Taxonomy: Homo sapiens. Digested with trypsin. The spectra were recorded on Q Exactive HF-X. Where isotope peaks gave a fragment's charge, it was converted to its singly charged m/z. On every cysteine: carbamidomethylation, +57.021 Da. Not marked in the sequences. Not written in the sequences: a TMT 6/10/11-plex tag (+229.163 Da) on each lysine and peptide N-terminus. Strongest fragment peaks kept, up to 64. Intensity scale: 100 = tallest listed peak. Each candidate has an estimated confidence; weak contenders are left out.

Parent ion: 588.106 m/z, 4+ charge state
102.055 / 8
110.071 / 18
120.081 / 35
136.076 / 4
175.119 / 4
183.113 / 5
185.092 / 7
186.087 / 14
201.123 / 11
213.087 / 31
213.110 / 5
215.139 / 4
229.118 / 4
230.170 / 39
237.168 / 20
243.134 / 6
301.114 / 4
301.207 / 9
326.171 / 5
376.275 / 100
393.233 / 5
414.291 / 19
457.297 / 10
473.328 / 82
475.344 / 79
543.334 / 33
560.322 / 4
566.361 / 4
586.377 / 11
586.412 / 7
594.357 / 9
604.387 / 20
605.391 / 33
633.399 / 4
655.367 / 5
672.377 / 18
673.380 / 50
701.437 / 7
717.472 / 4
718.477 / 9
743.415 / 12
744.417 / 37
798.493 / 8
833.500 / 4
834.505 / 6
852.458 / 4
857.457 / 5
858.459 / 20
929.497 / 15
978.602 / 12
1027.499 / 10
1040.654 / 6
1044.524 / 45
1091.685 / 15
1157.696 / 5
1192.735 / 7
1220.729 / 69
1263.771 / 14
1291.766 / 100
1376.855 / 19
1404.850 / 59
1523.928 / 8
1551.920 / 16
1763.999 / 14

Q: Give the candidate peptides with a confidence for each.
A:
1) YVEKLEALFPDLPK (prob. 99%)

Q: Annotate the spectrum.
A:
102.055 → imm. E
120.081 → imm. F
136.076 → imm. Y
185.092 → internal PD-CO
201.123 → internal VE-CO
213.087 → internal PD
215.139 → internal LE-CO
229.118 → internal VE
230.170 → tag ion
237.168 → y2++
243.134 → internal LE
326.171 → internal PDL
376.275 → y1
393.233 → b1
473.328 → y2
586.377 → internal VEK
586.412 → y3
701.437 → y4
798.493 → y5
978.602 → b4
1091.685 → b5
1192.735 → a6
1220.729 → b6
1263.771 → a7
1291.766 → b7
1376.855 → a8
1404.850 → b8
1523.928 → a9
1551.920 → b9
1763.999 → b11